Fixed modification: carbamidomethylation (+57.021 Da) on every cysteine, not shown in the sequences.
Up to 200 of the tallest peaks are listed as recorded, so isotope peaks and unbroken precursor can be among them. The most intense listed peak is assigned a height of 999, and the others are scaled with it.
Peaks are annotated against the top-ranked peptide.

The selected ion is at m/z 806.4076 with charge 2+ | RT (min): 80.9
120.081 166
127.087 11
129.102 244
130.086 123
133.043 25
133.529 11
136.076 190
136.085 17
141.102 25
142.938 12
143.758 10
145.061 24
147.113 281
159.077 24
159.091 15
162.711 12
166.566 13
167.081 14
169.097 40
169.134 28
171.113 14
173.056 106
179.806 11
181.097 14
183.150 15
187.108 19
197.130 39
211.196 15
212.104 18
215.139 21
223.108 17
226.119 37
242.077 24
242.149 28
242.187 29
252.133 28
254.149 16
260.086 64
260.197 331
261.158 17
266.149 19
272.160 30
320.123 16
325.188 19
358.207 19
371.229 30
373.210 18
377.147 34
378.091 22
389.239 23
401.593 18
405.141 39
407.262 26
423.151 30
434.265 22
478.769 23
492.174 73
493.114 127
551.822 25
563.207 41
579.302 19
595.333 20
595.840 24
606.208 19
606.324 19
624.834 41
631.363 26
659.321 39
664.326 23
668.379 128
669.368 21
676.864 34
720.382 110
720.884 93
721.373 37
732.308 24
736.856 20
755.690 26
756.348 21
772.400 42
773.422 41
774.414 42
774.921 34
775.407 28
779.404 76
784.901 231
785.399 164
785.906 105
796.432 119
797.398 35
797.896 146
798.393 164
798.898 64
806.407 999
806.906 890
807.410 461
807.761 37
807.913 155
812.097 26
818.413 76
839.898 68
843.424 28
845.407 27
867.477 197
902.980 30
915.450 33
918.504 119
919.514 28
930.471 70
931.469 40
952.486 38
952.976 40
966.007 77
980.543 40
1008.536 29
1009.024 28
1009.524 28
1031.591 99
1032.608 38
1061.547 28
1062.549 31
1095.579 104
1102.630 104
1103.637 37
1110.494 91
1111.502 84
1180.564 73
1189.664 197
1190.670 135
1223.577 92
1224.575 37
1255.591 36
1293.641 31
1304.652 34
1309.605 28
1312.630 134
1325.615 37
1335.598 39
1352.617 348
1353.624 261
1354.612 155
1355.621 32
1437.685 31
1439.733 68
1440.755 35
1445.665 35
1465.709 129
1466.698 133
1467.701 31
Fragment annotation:
| m/z | ion |
|---|---|
| 147.113 | y1 +K |
| 260.197 | y2 +L |
| 389.239 | y3 +E |
| 631.363 | y5 +EL |
| 918.504 | y7 +MR |
| 1031.591 | y8 +L |
| 1102.630 | y9 +A |
| 551.822 | y9++ |
| 1189.664 | y10 +S |
| 595.333 | y10++ |
| 676.864 | y11++ +Y |
| 720.382 | y12++ +S |
| 173.056 | b1 +(+43.01)-E |
| 260.086 | b2 +S |
| 423.151 | b3 +Y |
| 1110.494 | b9 |
| 1223.577 | b10 +L |
| 1352.617 | b11 +E |
| 1465.709 | b12 +L |
| 129.102 | y1-H2O |
| 130.086 | y1-NH3 |
| 242.187 | y2-H2O |
| 371.229 | y3-H2O |
| 242.077 | b2-H2O |
| 405.141 | b3-H2O |
| 492.174 | b4-H2O |
| 563.207 | b5-H2O |
| 1335.598 | b11-NH3 |
| 145.061 | a1 |
| 797.398 | precursor-H2O++ |
| 797.896 | precursor-NH3++ |
| 806.407 | precursor++ |
| 159.077 | int SA |
| 254.149 | int SAL-H2O |
| 272.160 | int SAL |
| 136.076 | imm Y |
| 595.840 | y10++ 13C |
| 720.884 | y12++ 13C |
| 798.393 | precursor-NH3++ 13C |
| 798.898 | precursor-NH3++ 13C2 |
| 806.906 | precursor++ 13C |
| 807.410 | precursor++ 13C2 |
| 807.913 | precursor++ 13C3 |
| 919.514 | y7 13C |
| 1103.637 | y9 13C |
| 1111.502 | b9 13C |
| 1190.670 | y10 13C |
| 1224.575 | b10 13C |
| 1353.624 | b11 13C |
Top candidate: (+43.01)-ESYSALMRELELK
Confidence: 0.99
Lower-ranked matches: none in contention
Calculated monoisotopic mass: 1610.7974 Da
Backbone bonds with an ion: 11 of 12
Source protein: Plectin (PLEC, Q15149)
Protein's organism: Homo sapiens
Order not fixed by the main ion series: M7-R8

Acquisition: Sample organism: Homo sapiens. Experimental condition: strain: U2OS; treatment: untreated; time: 0 h; extract: His10-SUMO-2 conjugate purification (denaturing). The digest was prepared with trypsin. The fragmentation method was HCD.